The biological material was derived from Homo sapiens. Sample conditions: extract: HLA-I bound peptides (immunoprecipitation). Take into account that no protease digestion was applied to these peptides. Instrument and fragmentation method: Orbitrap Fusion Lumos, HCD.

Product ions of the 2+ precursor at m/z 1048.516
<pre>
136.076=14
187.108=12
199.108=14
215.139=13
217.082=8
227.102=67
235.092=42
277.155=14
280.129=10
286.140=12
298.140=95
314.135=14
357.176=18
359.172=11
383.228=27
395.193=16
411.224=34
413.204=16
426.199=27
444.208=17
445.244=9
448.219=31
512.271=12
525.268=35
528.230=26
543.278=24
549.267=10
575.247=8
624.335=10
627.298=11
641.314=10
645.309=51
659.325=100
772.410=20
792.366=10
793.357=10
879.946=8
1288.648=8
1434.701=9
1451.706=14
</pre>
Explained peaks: 235.09 = y2, 645.31 = y6, 187.11 = b2, 444.21 = b5, 543.28 = b6, 1288.65 = b14, 1451.71 = b15, 217.08 = y2-H2O, 627.30 = y6-H2O, 426.20 = b5-H2O, 525.27 = b6-H2O, 624.34 = b7-H2O, 280.13 = internal PEA-H2O, 286.14 = internal GEV, 298.14 = internal PEA, 357.18 = internal VAGE, 411.22 = internal PEAI, 512.27 = internal PEAIT, 136.08 = Y immonium
Peptide candidates: {"SVAGEVVFNTGLGGYPEAITD": 0.90}
Chemical formula: C93H142N22O33 | Calculated mass: 2095.0110 Da | Matched intensity: 51% | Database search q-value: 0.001 | Protein match: Carbamoyl-phosphate synthase [ammonia], mitochondrial (CPS1, P31327) | Location: 66-86 | Species: Homo sapiens | Measured neutral mass: 2095.017 Da